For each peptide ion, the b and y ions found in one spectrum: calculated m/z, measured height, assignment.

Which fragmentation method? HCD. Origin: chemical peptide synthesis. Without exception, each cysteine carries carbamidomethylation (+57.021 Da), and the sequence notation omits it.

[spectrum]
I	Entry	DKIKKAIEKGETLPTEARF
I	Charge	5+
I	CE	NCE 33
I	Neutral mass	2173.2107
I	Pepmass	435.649
m/z & интенсивность % & отнесение \\
166.0863 & 78.0 & y1 \\
244.1292 & 22.0 & b2 \\
307.2052 & 9.0 & b5++ \\
322.1874 & 14.0 & y2 \\
342.7238 & 5.0 & b6++ \\
357.2133 & 13.0 & b3 \\
360.6874 & 7.0 & y6++ \\
371.2326 & 2.0 & b10+++ \\
393.2245 & 100.0 & y3 \\
399.2658 & 4.0 & b7++ \\
414.2468 & 2.0 & b11+++ \\
447.9294 & 11.0 & b12+++ \\
463.7871 & 3.0 & b8++ \\
485.6241 & 10.0 & b13+++ \\
522.2671 & 80.0 & y4 \\
527.8346 & 5.0 & b9++ \\
556.3453 & 12.0 & b10++ \\
620.8666 & 16.0 & b11++ \\
623.3148 & 20.0 & y5 \\
671.3904 & 30.0 & b12++ \\
684.4403 & 3.0 & b6 \\
720.3675 & 4.0 & y6 \\
727.9325 & 15.0 & b13++ \\
797.5244 & 2.0 & b7 \\

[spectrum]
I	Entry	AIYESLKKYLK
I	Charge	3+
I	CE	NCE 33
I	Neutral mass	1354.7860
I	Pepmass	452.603
m/z & интенсивность % & отнесение \\
147.1128 & 28.0 & y1 \\
185.1284 & 17.0 & b2 \\
260.1969 & 11.0 & y2 \\
396.7707 & 2.0 & y6++ \\
423.2602 & 12.0 & y3 \\
440.2867 & 25.0 & y7++ \\
504.8080 & 17.0 & y8++ \\
551.3552 & 19.0 & y4 \\
586.3397 & 100.0 & y9++ \\
642.8817 & 9.0 & y10++ \\
679.4501 & 21.0 & y5 \\
792.5342 & 9.0 & y6 \\
879.5662 & 53.0 & y7 \\
1008.6088 & 19.0 & y8 \\

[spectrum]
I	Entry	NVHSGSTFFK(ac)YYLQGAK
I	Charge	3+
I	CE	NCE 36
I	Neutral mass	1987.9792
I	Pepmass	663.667
m/z & интенсивность % & отнесение \\
147.1128 & 27.0 & y1 \\
218.1499 & 6.0 & y2 \\
275.1714 & 48.0 & y3 \\
351.1775 & 31.0 & b3 \\
403.2299 & 32.0 & y4 \\
438.2096 & 16.0 & b4 \\
516.3140 & 43.0 & y5 \\
582.2631 & 12.0 & b6 \\
679.3774 & 61.0 & y6 \\
683.3107 & 15.0 & b7 \\
830.3792 & 27.0 & b8 \\
842.4407 & 100.0 & y7 \\
977.4476 & 25.0 & b9 \\
1012.5462 & 42.0 & y8 \\
1147.5531 & 7.0 & b10 \\
1159.6146 & 12.0 & y9 \\

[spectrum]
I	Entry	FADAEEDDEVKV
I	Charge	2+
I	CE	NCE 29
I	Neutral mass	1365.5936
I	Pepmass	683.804
m/z & интенсивность % & отнесение \\
118.0863 & 2.0 & y1 \\
219.1128 & 61.0 & b2 \\
246.1812 & 41.0 & y2 \\
334.1397 & 63.0 & b3 \\
345.2496 & 12.0 & y3 \\
405.1768 & 10.0 & b4 \\
474.2922 & 7.0 & y4 \\
534.2195 & 6.0 & b5 \\
589.3192 & 10.0 & y5 \\
663.2620 & 2.0 & b6 \\
704.3461 & 18.0 & y6 \\
778.2890 & 2.0 & b7 \\
833.3887 & 40.0 & y7 \\
893.3159 & 3.0 & b8 \\
962.4313 & 47.0 & y8 \\
1022.3585 & 6.0 & b9 \\
1033.4684 & 39.0 & y9 \\
1121.4269 & 4.0 & b10 \\
1148.4954 & 100.0 & y10 \\
1219.5325 & 29.0 & y11 \\

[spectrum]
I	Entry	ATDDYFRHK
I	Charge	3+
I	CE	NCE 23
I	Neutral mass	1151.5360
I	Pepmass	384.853
m/z & интенсивность % & отнесение \\
147.1128 & 14.0 & y1 \\
173.0921 & 16.0 & b2 \\
284.1717 & 2.0 & y2 \\
375.7059 & 13.0 & y5++ \\
433.2194 & 19.0 & y6++ \\
440.2728 & 3.0 & y3 \\
490.7329 & 100.0 & y7++ \\
541.2567 & 97.0 & y8++ \\
587.3412 & 10.0 & y4 \\
750.4045 & 4.0 & y5 \\
865.4315 & 5.0 & y6 \\

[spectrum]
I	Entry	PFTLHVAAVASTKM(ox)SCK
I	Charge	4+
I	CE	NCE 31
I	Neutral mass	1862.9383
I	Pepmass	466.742
m/z & интенсивность % & отнесение \\
147.1128 & 85.7 & y1 \\
245.1284 & 28.6 & b2 \\
298.6632 & 100.0 & b5++ \\
307.1435 & 14.3 & y2 \\
346.1761 & 35.7 & b3 \\
348.1974 & 25.0 & b6++ \\
383.7159 & 21.4 & b7++ \\
394.1755 & 14.3 & y3 \\
419.2345 & 42.8 & b8++ \\
429.1964 & 25.0 & y7++ \\
459.2602 & 28.6 & b4 \\
464.7150 & 25.0 & y8++ \\
468.7687 & 10.7 & b9++ \\
469.2357 & 10.7 & y13+++ \\
540.6130 & 10.7 & y15+++ \\
541.2109 & 25.0 & y4 \\
549.7678 & 25.0 & y10++ \\
585.2863 & 50.0 & y11++ \\
589.6358 & 32.2 & y16+++ \\
596.3191 & 60.7 & b5 \\
598.3271 & 14.3 & b12++ \\
634.8205 & 32.2 & y12++ \\
669.3058 & 17.9 & y5 \\
703.3500 & 21.4 & y13++ \\
759.8920 & 10.7 & y14++ \\
770.3535 & 21.4 & y6 \\
837.4617 & 17.9 & b8 \\
857.3856 & 25.0 & y7 \\
928.4227 & 32.2 & y8 \\
936.5302 & 10.7 & b9 \\

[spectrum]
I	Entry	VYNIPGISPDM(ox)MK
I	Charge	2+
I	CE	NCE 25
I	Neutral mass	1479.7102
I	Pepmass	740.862
m/z & интенсивность % & отнесение \\
263.1390 & 8.0 & b2 \\
377.1819 & 59.0 & b3 \\
419.1959 & 2.0 & y7++ \\
425.1887 & 1.0 & y3 \\
490.2660 & 12.0 & b4 \\
496.2330 & 9.0 & y9++ \\
552.7750 & 2.0 & y10++ \\
637.2684 & 5.0 & y5 \\
724.3004 & 6.0 & y6 \\
757.4243 & 2.0 & b7 \\
894.4059 & 4.0 & y8 \\
991.4587 & 100.0 & y9 \\
1104.5427 & 3.0 & y10 \\
1218.5857 & 4.0 & y11 \\

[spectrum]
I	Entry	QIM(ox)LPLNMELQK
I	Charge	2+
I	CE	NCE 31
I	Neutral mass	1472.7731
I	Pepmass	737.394
m/z & интенсивность % & отнесение \\
147.1128 & 7.0 & y1 \\
242.1499 & 16.0 & b2 \\
275.1714 & 5.0 & y2 \\
388.2554 & 8.0 & y3 \\
389.1853 & 14.0 & b3 \\
486.7628 & 10.0 & y8++ \\
502.2694 & 4.0 & b4 \\
517.2980 & 4.0 & y4 \\
648.3385 & 7.0 & y5 \\
673.3646 & 5.0 & y11++ \\
762.3815 & 10.0 & y6 \\
875.4655 & 4.0 & y7 \\
972.5182 & 100.0 & y8 \\
1085.6023 & 19.0 & y9 \\
1232.6377 & 18.0 & y10 \\

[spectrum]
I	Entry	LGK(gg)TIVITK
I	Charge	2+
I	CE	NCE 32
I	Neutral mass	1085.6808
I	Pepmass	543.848
m/z & интенсивность % & отнесение \\
147.1128 & 52.0 & y1 \\
171.1128 & 18.0 & b2 \\
248.1605 & 90.0 & y2 \\
361.2445 & 46.0 & y3 \\
413.2507 & 55.0 & b3 \\
458.7949 & 55.0 & y7++ \\
460.3130 & 38.0 & y4 \\
487.3057 & 42.0 & y8++ \\
514.2984 & 16.0 & b4 \\
573.3970 & 27.0 & y5 \\
627.3824 & 16.0 & b5 \\
674.4447 & 100.0 & y6 \\
726.4509 & 51.0 & b6 \\
839.5349 & 16.0 & b7 \\
916.5826 & 29.0 & y7 \\
973.6041 & 63.0 & y8 \\

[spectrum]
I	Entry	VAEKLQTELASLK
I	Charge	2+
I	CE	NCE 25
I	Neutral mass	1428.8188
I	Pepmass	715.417
m/z & интенсивность % & отнесение \\
147.1128 & 31.0 & y1 \\
171.1128 & 34.0 & b2 \\
260.1969 & 17.0 & y2 \\
300.1554 & 27.0 & b3 \\
347.2289 & 36.0 & y3 \\
418.2660 & 19.0 & y4 \\
428.2504 & 35.0 & b4 \\
450.2453 & 1.0 & b8++ \\
506.7873 & 5.0 & b9++ \\
531.3501 & 17.0 & y5 \\
541.3344 & 53.0 & b5 \\
542.3058 & 5.0 & b10++ \\
565.8426 & 78.0 & y10++ \\
585.8219 & 7.0 & b11++ \\
630.3639 & 94.0 & y11++ \\
660.3926 & 14.0 & y6 \\
665.8824 & 66.0 & y12++ \\
669.3930 & 30.0 & b6 \\
761.4404 & 48.0 & y7 \\
770.4407 & 7.0 & b7 \\
889.4989 & 85.0 & y8 \\
899.4833 & 13.0 & b8 \\
1002.5830 & 100.0 & y9 \\
1012.5673 & 11.0 & b9 \\
1083.6045 & 13.0 & b10 \\
1130.6780 & 17.0 & y10 \\
1170.6365 & 12.0 & b11 \\
1259.7206 & 12.0 & y11 \\
1283.7206 & 8.0 & b12 \\
1330.7577 & 2.0 & y12 \\

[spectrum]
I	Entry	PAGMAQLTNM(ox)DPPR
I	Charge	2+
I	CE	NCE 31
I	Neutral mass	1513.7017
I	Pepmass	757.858
m/z & интенсивность % & отнесение \\
169.0972 & 9.0 & b2 \\
175.1190 & 14.0 & y1 \\
226.1186 & 25.0 & b3 \\
272.1717 & 2.0 & y2 \\
357.1591 & 12.0 & b4 \\
369.2245 & 100.0 & y3 \\
428.1962 & 9.0 & b5 \\
484.2514 & 1.0 & y4 \\
556.2548 & 10.0 & b6 \\
669.3389 & 5.0 & b7 \\
745.3298 & 6.0 & y6 \\
770.3865 & 2.0 & b8 \\
846.3774 & 15.0 & y7 \\
959.4615 & 13.0 & y8 \\
1087.5200 & 10.0 & y9 \\
1146.4918 & 10.0 & b11 \\
1158.5571 & 14.0 & y10 \\
1346.6191 & 7.0 & y12 \\
1417.6562 & 1.0 & y13 \\

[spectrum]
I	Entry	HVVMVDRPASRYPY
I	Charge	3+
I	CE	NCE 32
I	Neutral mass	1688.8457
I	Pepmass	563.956
m/z & интенсивность % & отнесение \\
182.0812 & 9.0 & y1 \\
237.1346 & 33.0 & b2 \\
279.1339 & 30.0 & y2 \\
336.2030 & 4.0 & b3 \\
419.2236 & 4.0 & b7++ \\
427.2138 & 1.0 & y7++ \\
442.1973 & 1.0 & y3 \\
467.2435 & 1.0 & b4 \\
505.2643 & 18.0 & y8++ \\
612.3120 & 2.0 & y10++ \\
677.8323 & 14.0 & y11++ \\
681.3389 & 1.0 & b6 \\
727.3665 & 100.0 & y12++ \\
776.9007 & 42.0 & y13++ \\
853.4203 & 9.0 & y7 \\

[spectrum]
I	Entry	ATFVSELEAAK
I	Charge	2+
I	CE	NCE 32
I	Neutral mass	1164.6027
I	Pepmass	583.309
m/z & интенсивность % & отнесение \\
147.1128 & 8.0 & y1 \\
173.0921 & 13.0 & b2 \\
218.1499 & 5.0 & y2 \\
289.1870 & 9.0 & y3 \\
320.1605 & 7.0 & b3 \\
418.2296 & 7.0 & y4 \\
419.2289 & 3.0 & b4 \\
531.3137 & 12.0 & y5 \\
660.3563 & 11.0 & y6 \\
747.3883 & 100.0 & y7 \\
748.3876 & 25.0 & b7 \\
846.4567 & 47.0 & y8 \\
993.5251 & 34.0 & y9 \\